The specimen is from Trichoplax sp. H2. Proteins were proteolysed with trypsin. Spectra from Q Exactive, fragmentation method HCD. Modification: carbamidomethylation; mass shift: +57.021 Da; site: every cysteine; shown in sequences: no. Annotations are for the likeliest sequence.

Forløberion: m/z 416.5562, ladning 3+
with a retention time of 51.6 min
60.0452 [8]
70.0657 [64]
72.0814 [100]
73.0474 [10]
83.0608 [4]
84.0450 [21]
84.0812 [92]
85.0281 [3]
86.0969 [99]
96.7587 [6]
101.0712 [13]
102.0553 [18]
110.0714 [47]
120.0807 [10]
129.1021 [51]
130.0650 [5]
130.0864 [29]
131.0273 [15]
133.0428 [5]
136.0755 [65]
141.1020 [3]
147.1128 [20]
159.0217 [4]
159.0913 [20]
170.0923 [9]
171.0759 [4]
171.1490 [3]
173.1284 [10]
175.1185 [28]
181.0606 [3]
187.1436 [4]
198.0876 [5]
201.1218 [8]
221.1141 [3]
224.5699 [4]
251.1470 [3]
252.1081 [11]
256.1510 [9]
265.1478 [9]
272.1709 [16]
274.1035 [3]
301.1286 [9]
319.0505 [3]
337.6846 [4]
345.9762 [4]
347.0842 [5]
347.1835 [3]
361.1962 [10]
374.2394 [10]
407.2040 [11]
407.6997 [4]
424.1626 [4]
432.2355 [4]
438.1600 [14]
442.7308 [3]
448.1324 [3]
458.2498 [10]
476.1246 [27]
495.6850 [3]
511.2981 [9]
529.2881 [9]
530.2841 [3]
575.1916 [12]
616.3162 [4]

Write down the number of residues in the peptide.
Peptide length = 10 residues.

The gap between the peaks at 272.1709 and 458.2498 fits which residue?
Taking the difference yields 186.0789, in agreement with tryptophan (W), residue mass 186.0793.

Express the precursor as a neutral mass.
Multiplying (m/z − 1.00728) by 3 gives a neutral mass of 1246.647 Da.

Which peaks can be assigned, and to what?
60.0452 immonium S, 70.0657 immonium P, 84.0450 immonium E-18, 84.0812 immonium K-17, 102.0553 immonium E, 129.1021 b2(2+), 136.0755 immonium Y, 159.0913 immonium W, 175.1185 y1, 221.1141 y3-17(2+), 272.1709 y2, 274.1035 internal-ESG, 458.2498 y3

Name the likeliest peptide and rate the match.
KKESGPYWPR
Est. probability: 95%
Close rivals: -